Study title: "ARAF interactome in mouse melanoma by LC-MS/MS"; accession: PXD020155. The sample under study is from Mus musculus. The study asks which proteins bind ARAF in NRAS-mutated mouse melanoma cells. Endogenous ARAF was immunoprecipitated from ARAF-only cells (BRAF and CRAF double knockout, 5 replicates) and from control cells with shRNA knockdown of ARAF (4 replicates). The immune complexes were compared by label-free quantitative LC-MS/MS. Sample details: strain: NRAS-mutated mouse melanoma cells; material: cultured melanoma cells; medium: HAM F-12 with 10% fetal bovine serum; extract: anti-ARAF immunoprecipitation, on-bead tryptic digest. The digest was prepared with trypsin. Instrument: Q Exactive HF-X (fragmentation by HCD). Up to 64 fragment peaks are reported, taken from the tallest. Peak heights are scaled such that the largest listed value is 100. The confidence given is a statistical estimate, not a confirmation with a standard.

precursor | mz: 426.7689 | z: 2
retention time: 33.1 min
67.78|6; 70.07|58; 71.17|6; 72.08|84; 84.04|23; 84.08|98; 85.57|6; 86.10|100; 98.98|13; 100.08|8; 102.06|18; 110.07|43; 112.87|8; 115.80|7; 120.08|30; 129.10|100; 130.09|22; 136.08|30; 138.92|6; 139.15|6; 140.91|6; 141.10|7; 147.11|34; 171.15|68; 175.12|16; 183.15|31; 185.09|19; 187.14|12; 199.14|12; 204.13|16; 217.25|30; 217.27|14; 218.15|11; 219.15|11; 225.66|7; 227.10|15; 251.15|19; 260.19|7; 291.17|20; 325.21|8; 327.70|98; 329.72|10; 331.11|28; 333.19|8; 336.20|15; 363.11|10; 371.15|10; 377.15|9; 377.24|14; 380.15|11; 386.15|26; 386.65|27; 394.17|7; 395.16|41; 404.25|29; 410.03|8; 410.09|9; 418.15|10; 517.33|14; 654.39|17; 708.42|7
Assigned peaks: y1 +K = 147.11, y2 +G = 204.13, y3 +S = 291.17, y4 +L = 404.25, y5 +L = 517.33, y6 +H = 654.39, y6^2 = 327.70, y7^2 +V = 377.24, b2 +VV = 199.14, b3 +H = 336.20, b6^2 +LLS = 325.21, y1-18 = 129.10, y1-17 = 130.09, a2 = 171.15, int(HL) = 251.15, Imm-V = 72.08, Imm-K-17 = 84.08, Imm-L/I = 86.10, Imm-H = 110.07
Suggested sequence: VVHLLSGK
Probability: 99%
Molecular formula: C39H69N11O10; Intensity explained: 56%; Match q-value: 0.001; From protein: Treacle protein (Tcof1, O08784); Position in protein: 146-153; Organism: Mus musculus; Termini: one end was not made by the enzyme